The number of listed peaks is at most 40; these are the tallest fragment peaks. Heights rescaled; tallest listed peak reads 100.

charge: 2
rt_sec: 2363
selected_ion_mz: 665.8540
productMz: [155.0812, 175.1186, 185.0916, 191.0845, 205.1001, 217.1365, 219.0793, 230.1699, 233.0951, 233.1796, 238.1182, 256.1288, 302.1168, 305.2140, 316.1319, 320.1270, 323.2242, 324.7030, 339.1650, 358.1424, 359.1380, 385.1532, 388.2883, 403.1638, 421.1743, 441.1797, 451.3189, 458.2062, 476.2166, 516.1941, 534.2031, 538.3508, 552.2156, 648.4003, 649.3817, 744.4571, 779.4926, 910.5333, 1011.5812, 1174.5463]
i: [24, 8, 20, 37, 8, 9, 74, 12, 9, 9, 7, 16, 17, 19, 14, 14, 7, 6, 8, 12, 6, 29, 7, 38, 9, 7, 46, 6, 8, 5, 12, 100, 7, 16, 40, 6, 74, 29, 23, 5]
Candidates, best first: {"M[+15.9949]ATTMIQSK[+304.2071]": "99%"}
Modified residues: oxidation on M1 and a TMTpro tag on K9
Elemental formula: C49[13C]7H100N12[15N]2O18S2
Precursor mass error: -1.7 ppm
Cleavages seen: 6 of 8
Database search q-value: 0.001
Taxon: Homo sapiens
Neutral mass: 1329.693 Da
Order taken from the database: M1-A2, I6-Q7
Identified fragments:
155.0812  b(2)-CH4SO+
191.0845  a(2)+
205.1001  int. TM-CO
219.0793  b(2)+
233.0951  int. TM
256.1288  b(3)-CH4SO+
302.1168  b(3)-H2O+
305.2140  tag ion
320.1270  b(3)+
403.1638  b(4)-H2O+
421.1743  b(4)+
451.3189  y(1)+
534.2031  b(5)-H2O+
538.3508  y(2)+
552.2156  b(5)+
648.4003  y(3)-H2O+
649.3817  y(3)-NH3+
779.4926  y(4)+
910.5333  y(5)+
1011.5812  y(6)+

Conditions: Species: Homo sapiens. The digest was prepared with trypsin. Instrument: Orbitrap Exploris 480 (fragmentation by HCD).